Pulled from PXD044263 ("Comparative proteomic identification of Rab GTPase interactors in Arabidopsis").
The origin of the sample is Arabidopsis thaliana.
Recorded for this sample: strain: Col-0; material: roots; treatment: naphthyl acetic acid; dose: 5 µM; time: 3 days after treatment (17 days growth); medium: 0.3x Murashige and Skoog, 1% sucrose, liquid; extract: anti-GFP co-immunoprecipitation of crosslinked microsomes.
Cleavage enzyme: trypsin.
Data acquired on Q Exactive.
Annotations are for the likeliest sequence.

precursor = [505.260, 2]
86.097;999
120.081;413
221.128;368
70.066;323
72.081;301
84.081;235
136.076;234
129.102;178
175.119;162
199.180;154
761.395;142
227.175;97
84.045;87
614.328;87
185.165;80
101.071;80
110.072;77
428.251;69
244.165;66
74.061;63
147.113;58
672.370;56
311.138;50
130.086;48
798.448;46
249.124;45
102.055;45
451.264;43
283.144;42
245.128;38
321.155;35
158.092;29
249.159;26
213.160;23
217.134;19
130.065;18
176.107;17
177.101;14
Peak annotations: y1 175.119 | y3 451.264 | y4 614.328 | y5 761.395 | b2 249.124 | y1-17 158.092 | y2-17 321.155 | a1 74.061 | a2 221.128 | internal FY-28 283.144 | internal FY 311.138 | imm(L/I) 86.097 | imm(F) 120.081 | imm(Y) 136.076
Proposed sequence: TFFYLYR [0.98]
Elemental formula: C52H68N10O11 | Calculated mass: 1008.5069 Da | Residues whose order the peaks leave open: T1-F2, L5-Y6